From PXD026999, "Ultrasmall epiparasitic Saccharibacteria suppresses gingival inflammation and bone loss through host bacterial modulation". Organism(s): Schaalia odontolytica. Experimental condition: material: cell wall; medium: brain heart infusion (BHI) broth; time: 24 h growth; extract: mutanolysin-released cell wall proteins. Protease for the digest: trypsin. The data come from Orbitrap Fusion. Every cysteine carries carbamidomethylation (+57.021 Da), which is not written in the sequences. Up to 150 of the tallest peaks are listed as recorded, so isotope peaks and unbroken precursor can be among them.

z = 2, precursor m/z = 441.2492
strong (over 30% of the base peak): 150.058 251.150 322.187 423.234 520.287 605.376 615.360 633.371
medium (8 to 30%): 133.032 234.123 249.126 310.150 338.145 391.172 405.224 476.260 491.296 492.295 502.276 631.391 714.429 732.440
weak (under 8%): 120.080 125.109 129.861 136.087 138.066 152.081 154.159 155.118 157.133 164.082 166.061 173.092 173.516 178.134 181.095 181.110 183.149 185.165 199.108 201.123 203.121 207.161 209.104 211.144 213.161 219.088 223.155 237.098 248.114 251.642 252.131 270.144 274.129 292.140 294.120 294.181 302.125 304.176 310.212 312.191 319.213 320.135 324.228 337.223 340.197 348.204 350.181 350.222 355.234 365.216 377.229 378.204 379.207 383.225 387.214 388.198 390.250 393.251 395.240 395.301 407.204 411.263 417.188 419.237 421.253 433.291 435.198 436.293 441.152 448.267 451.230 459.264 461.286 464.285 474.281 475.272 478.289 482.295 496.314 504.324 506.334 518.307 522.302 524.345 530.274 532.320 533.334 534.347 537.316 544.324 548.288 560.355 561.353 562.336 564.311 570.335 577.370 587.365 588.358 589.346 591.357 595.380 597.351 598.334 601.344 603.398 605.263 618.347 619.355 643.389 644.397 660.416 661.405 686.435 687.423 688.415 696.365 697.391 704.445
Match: LHATPIVM - 99%
Modified residues: none; Formula: C40H68N10O10S; Calculated monoisotopic mass: 880.4841 Da; Share of listed intensity explained: 72%; Backbone bonds with an ion: 6 of 7; Protein: Elongation factor G (fusA, A0A6N2SEH4); Location: 157-164; Taxon: Schaalia odontolytica; Termini: one end was not made by the enzyme; Order not shown by the fragments: L1-H2
Marked peaks: b6 (633.371), b4 (423.234), y1 (150.058), b2 (251.150), b5 (520.287), b3 (322.187), b6-H2O (615.360), a6 (605.376), y2 (249.126), b4-H2O (405.224), a5 (492.295), b5-H2O (502.276), b7 (732.440), HAT internal (310.150), b7-H2O (714.429), a7 (704.445), HA internal (209.104), PIV internal (310.212), PI-CO internal (183.149), PI internal (211.144), ATPI internal (383.225), a2 (223.155), HAT-H2O internal (292.140), TPI internal (312.191), a4 (395.240), b3-H2O (304.176), ATP internal (270.144), b5-H2O 2+ (251.642), TPI-H2O internal (294.181), ATP-H2O internal (252.131), TPIV internal (411.263), HATP internal (407.204), y4 (459.264), AT internal (173.092), IV-CO internal (185.165), IV internal (213.161), TP internal (199.108), TP-H2O internal (181.095)